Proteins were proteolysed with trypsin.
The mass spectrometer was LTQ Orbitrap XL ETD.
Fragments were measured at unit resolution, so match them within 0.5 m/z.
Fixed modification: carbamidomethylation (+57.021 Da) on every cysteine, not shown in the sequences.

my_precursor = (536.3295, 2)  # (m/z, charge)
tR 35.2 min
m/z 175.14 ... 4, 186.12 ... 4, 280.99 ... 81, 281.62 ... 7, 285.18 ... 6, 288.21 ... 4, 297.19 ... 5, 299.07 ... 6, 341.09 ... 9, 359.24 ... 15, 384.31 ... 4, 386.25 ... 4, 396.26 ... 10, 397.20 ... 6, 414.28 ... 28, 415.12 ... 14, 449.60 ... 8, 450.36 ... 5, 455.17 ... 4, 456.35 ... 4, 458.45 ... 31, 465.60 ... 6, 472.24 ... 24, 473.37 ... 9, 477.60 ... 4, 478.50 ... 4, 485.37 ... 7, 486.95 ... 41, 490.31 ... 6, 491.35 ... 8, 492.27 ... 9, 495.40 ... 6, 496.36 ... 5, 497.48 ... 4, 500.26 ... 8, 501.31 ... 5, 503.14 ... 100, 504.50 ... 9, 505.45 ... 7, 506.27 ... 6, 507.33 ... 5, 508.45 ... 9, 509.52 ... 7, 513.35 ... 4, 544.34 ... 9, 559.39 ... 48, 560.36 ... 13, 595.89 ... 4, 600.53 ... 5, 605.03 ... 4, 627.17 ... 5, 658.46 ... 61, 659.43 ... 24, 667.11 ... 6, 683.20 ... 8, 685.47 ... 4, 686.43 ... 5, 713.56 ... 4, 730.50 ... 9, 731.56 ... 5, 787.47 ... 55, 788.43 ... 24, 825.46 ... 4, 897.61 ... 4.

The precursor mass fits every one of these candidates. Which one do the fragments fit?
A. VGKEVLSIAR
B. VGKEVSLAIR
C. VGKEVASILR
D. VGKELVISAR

Candidate B, VGKEVSLAIR. In terms of matched b and y ions, the counts are 13 for A, 16 for B, 12 for C and 9 for D.

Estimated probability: 0.99
What each peak is: y1+ +R at 175.14; y2+ +I at 288.21; y3+ +A at 359.24; y4+ +L at 472.24; y5+ +S at 559.39; y6+ +V at 658.46; y7+ +E at 787.47; y8++ +K at 458.45; y9++ +G at 486.95; b3+ +VGK at 285.18; b4+ +E at 414.28; b5+ +V at 513.35; b7+ +SL at 713.56; b4-H2O+ at 396.26; b5-H2O+ at 495.40; a4+ at 386.25; a5+ at 485.37; a7+ at 685.47; y4+ iso1 at 473.37; y5+ iso1 at 560.36; y6+ iso1 at 659.43; y7+ iso1 at 788.43